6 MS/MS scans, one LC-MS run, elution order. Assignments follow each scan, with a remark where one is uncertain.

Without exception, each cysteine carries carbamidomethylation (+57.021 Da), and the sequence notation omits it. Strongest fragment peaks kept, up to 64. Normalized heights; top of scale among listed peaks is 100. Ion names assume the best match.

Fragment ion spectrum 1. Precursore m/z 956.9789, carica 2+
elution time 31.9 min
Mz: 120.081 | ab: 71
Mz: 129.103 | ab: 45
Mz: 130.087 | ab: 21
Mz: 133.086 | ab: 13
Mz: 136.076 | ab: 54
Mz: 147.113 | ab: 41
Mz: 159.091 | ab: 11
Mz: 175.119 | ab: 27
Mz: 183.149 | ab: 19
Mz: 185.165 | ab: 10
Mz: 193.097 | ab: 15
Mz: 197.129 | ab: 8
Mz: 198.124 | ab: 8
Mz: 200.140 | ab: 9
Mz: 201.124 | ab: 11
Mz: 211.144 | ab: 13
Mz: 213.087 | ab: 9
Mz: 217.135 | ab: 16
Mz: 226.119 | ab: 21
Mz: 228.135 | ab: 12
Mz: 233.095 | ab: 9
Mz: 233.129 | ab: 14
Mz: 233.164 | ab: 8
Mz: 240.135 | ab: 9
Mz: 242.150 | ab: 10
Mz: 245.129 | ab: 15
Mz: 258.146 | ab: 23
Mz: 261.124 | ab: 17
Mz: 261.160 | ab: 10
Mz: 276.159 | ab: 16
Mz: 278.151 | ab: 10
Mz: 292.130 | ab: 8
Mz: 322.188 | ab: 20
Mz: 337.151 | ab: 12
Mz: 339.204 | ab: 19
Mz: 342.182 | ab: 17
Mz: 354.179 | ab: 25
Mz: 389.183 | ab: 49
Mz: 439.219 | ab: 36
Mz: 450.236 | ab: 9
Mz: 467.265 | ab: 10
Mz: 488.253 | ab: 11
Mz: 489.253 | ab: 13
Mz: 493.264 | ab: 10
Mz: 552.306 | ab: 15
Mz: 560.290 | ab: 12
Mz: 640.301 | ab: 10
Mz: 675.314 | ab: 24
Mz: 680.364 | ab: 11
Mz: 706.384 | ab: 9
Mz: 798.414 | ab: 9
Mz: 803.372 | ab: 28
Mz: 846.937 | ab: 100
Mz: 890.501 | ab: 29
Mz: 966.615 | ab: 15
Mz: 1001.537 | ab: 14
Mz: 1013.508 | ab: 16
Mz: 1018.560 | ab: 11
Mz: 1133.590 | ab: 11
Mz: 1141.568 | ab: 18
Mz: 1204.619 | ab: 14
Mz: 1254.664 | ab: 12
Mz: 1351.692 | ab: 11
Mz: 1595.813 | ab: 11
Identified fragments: 147.113 y1 +K, 276.159 y2 +E, 439.219 y3 +Y, 552.306 y4 +I, 680.364 y5 +Q, 890.501 y7 +PI, 1018.560 y8 +Q, 1133.590 y9 +D, 1204.619 y10 +A, 1351.692 y11 +F, 1595.813 y13 +PF, 798.414 y13(2+), 846.937 y14(2+) +P, 129.103 y1-18, 130.087 y1-17, 258.146 y2-18, 1001.537 y8-17, 193.097 a2, 183.149 int. PI-28, 198.124 int. QP-28, 211.144 int. PI, 217.135 int. PF-28, 226.119 int. QP, 233.129 int. YP-28, 242.150 int. IQ, 245.129 int. PF, 261.124 int. YP, 339.204 int. QPI, 342.182 int. PPF, 467.265 int. QPIQ, 489.253 int. PPFF, 560.290 int. PPFFA, 675.314 int. PPFFAD, 120.081 imm. F, 136.076 imm. Y
First choice: GYPPFFADQPIQIYEK
Estimated probability: 99%
Also possible: none
Precursor error: +1.3 ppm

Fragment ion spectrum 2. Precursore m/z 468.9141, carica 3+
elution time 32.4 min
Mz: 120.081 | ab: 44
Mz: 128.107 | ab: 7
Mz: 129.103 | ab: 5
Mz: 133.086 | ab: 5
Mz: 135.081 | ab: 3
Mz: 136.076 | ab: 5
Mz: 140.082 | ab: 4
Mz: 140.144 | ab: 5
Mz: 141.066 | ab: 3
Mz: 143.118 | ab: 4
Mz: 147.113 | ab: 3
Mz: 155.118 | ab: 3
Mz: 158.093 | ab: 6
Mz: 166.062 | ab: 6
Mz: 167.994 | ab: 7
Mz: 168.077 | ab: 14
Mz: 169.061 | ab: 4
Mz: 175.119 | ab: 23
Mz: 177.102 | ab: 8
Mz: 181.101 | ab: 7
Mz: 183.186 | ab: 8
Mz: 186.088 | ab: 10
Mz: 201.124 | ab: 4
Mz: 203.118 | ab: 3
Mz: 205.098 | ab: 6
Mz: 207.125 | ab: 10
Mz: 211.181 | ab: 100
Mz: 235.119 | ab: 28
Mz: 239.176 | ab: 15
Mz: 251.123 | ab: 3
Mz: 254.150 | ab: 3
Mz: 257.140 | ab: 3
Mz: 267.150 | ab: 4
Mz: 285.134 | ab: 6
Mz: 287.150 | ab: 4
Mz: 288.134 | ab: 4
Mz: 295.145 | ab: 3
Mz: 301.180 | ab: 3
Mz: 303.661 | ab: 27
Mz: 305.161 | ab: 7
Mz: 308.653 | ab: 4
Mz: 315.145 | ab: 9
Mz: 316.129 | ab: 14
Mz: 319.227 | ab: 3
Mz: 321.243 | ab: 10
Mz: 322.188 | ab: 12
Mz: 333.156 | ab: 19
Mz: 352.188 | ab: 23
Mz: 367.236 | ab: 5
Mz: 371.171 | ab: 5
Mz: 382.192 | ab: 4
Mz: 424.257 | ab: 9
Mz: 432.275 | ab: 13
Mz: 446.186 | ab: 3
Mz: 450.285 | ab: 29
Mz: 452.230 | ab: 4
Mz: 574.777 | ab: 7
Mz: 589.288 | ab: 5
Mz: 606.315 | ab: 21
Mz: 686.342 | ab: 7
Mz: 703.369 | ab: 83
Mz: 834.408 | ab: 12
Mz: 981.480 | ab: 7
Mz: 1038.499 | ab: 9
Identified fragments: 175.119 y1 +R, 322.188 y2 +F, 606.315 y4 +HF, 303.661 y4(2+), 703.369 y5 +P, 352.188 y5(2+), 834.408 y6 +M, 981.480 y7 +F, 1038.499 y8 +G, 239.176 b2 +(+26.02)-LV, 367.236 b3 +Q, 424.257 b4 +G, 158.093 y1-17, 305.161 y2-17, 452.230 y3-17, 589.288 y4-17, 295.145 y4-17(2+), 686.342 y5-17, 211.181 a2, 177.102 int. GF-28, 186.088 int. QG, 205.098 int. GF, 207.125 int. PH-28, 235.119 int. PH, 257.140 int. HF-28, 285.134 int. HF, 333.156 int. QGF, 120.081 imm. F
First choice: (+26.02)-LVQGFMPHFFR
Estimated probability: 90%
Also possible: none
Precursor error: +2.3 ppm
Source protein: Plasminogen activator inhibitor 1 (SERPINE1, P05121)

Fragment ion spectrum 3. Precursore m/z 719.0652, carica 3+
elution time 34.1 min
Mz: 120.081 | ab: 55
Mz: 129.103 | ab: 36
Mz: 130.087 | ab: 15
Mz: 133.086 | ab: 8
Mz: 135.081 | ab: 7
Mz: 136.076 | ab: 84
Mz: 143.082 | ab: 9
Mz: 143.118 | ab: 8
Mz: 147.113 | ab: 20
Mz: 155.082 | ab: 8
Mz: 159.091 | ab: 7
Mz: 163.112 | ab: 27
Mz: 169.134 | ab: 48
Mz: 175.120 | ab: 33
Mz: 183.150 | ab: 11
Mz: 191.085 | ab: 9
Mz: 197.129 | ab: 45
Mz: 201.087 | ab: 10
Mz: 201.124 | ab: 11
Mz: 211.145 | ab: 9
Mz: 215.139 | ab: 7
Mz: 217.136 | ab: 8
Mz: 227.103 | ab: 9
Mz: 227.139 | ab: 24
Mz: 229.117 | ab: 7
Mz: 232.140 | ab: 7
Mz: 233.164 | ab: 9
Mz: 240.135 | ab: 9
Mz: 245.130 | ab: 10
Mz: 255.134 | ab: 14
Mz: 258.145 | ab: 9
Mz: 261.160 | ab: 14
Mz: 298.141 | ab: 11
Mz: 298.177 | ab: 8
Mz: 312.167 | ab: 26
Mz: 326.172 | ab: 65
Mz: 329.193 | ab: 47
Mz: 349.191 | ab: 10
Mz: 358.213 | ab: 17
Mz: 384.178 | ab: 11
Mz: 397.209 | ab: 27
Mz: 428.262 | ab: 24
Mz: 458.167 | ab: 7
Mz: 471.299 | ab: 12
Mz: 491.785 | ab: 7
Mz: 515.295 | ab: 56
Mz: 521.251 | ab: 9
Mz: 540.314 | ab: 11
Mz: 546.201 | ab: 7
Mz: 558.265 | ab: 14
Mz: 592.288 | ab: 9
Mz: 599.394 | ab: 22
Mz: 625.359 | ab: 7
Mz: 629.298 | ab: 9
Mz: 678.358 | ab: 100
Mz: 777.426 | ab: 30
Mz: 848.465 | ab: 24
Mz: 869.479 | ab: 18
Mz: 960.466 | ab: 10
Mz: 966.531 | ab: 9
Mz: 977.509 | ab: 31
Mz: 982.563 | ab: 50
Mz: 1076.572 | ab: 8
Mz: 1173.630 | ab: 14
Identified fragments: 175.120 y1 +R, 232.140 y2 +G, 329.193 y3 +P, 428.262 y4 +V, 515.295 y5 +S, 678.358 y6 +Y, 777.426 y7 +V, 848.465 y8 +A, 977.509 y9 +E, 1076.572 y10 +V, 1173.630 y11 +P, 255.134 b2 +(+26.02)-DL, 384.178 b3 +E, 869.479 b7, 982.563 b8 +L, 491.785 b8(2+), 540.314 b9(2+) +P, 312.167 y3-17, 227.139 a2, 155.082 int. PG, 169.134 int. PV-28, 183.150 int. LP-28, 197.129 int. PV, 201.087 int. EA, 201.124 int. VE-28, 211.145 int. LP, 217.136 int. PF-28, 229.117 int. VE, 233.164 int. FL-28, 240.135 int. EK-18, 245.130 int. PF, 258.145 int. EK, 261.160 int. FL, 326.172 int. PVE, 358.213 int. PFL, 397.209 int. PVEA, 471.299 int. PFLL, 120.081 imm. F, 136.076 imm. Y
First choice: (+26.02)-DLEKPFLLPVEAVYSVPGR
Estimated probability: 85%
Also possible: none
Precursor error: +0.6 ppm
Source protein: Elongation factor Tu, mitochondrial (TUFM, P49411)

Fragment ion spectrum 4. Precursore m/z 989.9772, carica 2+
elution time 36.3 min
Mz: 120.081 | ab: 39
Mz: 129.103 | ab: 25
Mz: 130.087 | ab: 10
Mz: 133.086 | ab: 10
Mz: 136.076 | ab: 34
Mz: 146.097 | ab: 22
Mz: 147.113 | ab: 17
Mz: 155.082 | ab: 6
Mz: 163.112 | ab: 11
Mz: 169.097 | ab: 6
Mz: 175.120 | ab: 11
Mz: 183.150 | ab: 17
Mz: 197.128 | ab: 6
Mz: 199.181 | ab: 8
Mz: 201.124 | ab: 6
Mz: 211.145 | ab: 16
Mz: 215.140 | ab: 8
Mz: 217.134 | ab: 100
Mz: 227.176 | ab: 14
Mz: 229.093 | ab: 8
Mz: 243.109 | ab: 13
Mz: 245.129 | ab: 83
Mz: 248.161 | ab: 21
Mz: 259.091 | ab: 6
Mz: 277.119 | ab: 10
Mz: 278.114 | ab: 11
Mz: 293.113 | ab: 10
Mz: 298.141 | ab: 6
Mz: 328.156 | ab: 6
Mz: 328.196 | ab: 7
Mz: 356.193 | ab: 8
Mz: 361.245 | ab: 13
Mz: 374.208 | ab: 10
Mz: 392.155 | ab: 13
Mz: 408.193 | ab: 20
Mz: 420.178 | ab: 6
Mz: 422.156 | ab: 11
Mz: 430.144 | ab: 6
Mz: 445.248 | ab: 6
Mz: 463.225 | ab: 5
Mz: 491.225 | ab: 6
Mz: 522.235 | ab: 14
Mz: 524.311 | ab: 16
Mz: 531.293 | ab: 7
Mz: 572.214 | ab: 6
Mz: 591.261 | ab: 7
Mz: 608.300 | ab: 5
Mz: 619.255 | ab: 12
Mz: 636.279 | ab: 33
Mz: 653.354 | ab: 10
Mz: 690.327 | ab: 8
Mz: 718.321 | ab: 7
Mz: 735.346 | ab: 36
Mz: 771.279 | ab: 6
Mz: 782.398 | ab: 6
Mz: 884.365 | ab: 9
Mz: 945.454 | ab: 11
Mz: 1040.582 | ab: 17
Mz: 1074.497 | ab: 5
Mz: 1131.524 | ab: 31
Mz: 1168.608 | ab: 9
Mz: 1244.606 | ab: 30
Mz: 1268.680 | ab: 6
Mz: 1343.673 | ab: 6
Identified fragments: 147.113 y1 +K, 248.161 y2 +T, 361.245 y3 +I, 524.311 y4 +Y, 653.354 y5 +E, 782.398 y6 +E, 945.454 y7 +Y, 1074.497 y8 +E, 1131.524 y9 +G, 1244.606 y10 +L, 1343.673 y11 +V, 245.129 b2 +(+26.02)-AF, 408.193 b3 +Y, 522.235 b4 +N, 636.279 b5 +N, 735.346 b6 +V, 129.103 y1-18, 130.087 y1-17, 619.255 b5-17, 718.321 b6-17, 217.134 a2, 197.128 int. IT-18, 215.140 int. IT, 229.093 int. NN, 259.091 int. EE, 278.114 int. YN, 293.113 int. EY, 392.155 int. YNN, 422.156 int. EYE, 491.225 int. YNNV, 120.081 imm. F, 136.076 imm. Y
First choice: (+26.02)-AFYNNVLGEYEEYITK
Estimated probability: 85%
Also possible: none
Precursor error: +1.9 ppm
Source protein: Ornithine aminotransferase, mitochondrial (OAT, P04181)

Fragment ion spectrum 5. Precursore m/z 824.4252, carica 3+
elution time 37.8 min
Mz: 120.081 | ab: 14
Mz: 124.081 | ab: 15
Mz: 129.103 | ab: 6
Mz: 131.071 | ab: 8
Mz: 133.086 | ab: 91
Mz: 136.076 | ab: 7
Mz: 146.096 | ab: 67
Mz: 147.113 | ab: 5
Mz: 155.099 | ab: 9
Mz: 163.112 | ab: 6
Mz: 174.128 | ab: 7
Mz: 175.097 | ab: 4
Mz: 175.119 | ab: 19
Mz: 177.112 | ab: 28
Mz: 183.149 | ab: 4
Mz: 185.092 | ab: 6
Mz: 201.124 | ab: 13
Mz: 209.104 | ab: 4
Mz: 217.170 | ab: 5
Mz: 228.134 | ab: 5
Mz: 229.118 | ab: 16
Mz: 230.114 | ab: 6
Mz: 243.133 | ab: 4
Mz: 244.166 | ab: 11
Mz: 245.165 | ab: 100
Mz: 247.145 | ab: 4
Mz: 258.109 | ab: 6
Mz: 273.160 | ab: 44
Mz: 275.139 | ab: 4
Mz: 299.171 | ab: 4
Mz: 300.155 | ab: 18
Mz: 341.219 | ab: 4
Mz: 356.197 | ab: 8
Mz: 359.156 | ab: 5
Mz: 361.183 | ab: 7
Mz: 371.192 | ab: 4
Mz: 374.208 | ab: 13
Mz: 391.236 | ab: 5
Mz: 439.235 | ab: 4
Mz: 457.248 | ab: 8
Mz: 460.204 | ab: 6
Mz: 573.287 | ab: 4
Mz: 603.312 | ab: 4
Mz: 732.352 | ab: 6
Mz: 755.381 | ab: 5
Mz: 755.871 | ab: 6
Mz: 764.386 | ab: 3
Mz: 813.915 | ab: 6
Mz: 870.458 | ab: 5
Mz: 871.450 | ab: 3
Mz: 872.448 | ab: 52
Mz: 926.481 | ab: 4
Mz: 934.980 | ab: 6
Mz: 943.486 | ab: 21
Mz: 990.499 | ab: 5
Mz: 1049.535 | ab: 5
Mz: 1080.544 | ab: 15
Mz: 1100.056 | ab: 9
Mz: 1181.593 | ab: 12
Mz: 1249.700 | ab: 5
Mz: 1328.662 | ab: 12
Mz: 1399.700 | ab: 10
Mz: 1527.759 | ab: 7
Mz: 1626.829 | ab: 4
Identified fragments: 175.119 y1 +R, 361.183 y3 +AD, 872.448 y8, 943.486 y9 +A, 1080.544 y10 +H, 1181.593 y11 +T, 1328.662 y12 +F, 1399.700 y13 +A, 1527.759 y14 +Q, 764.386 y14(2+), 1626.829 y15 +V, 813.915 y15(2+), 870.458 y16(2+) +L, 1049.535 y19(2+) +TQE, 1100.056 y20(2+) +T, 273.160 b2 +(+26.02)-VF, 374.208 b3 +T, 603.312 b5 +TQ, 732.352 b6 +E, 934.980 b17(2+), 755.381 y14-18(2+), 755.871 y14-17(2+), 990.499 y18-17(2+), 356.197 b3-18, 457.248 b4-18, 245.165 a2, 209.104 int. HA, 228.134 int. VQ, 230.114 int. TQ, 243.133 int. EL, 258.109 int. QE, 299.171 int. VQA, 341.219 int. LVQ, 359.156 int. TQE, 371.192 int. QEL, 460.204 int. TTQE, 120.081 imm. F
First choice: (+26.02)-VFTTQELVQAFTHAPATLEADR
Estimated probability: 80%
Also possible: none

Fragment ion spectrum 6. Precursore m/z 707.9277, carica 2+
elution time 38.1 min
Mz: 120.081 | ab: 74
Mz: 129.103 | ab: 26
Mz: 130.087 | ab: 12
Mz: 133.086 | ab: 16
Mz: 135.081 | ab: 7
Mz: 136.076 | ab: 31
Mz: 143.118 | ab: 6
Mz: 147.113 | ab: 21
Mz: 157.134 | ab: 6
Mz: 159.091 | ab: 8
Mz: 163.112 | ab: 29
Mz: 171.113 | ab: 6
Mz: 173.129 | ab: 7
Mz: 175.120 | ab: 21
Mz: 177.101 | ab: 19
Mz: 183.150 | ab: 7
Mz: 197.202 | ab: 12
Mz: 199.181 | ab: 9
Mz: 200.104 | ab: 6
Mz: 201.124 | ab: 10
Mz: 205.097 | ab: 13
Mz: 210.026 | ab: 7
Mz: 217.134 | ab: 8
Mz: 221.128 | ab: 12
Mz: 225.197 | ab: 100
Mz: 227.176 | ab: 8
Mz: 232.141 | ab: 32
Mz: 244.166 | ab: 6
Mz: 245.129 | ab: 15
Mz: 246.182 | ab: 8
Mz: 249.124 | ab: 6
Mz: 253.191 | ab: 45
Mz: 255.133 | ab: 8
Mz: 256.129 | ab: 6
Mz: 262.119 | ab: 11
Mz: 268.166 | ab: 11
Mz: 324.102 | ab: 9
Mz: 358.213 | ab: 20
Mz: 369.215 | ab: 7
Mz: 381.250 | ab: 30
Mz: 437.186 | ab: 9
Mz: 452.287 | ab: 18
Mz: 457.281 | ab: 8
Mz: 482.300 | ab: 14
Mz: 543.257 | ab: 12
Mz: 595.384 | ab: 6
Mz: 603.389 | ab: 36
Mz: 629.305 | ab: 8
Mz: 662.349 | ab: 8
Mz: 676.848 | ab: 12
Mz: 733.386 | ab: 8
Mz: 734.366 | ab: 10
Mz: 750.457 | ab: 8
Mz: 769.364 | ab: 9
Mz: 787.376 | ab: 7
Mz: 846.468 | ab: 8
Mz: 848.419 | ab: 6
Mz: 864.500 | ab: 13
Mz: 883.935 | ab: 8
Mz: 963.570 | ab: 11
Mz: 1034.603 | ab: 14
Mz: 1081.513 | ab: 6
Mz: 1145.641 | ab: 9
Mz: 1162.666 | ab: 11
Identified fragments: 147.113 y1 +K, 246.182 y2 +V, 603.389 y5 +PFL, 750.457 y6 +F, 864.500 y7 +N, 963.570 y8 +V, 1034.603 y9 +A, 1162.666 y10 +Q, 253.191 b2 +(+26.02)-IL, 381.250 b3 +Q, 452.287 b4 +A, 129.103 y1-18, 130.087 y1-17, 1145.641 y10-17, 225.197 a2, 143.118 int. AV-28, 171.113 int. AV, 200.104 int. QA, 217.134 int. FP-28, 245.129 int. FP, 262.119 int. NF, 358.213 int. PFL, 457.281 int. PFLV, 120.081 imm. F
First choice: (+26.02)-ILQAVNFPFLVK
Estimated probability: 85%
Also possible: none
Precursor error: +1.7 ppm
Source protein: cAMP-dependent protein kinase catalytic subunit alpha (PRKACA, P17612)

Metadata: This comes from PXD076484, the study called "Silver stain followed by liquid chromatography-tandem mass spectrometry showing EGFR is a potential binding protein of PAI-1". The sample is from Homo sapiens. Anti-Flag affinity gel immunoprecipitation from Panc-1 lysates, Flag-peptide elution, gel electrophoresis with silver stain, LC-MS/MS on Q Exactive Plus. Experimental condition: strain: Panc-1; material: pancreatic ductal adenocarcinoma cells; treatment: pull-down with bait Flag-PAI-1; extract: anti-Flag immunoprecipitate. Proteins were digested with trypsin. MS/MS on Q Exactive Plus, fragmentation by HCD.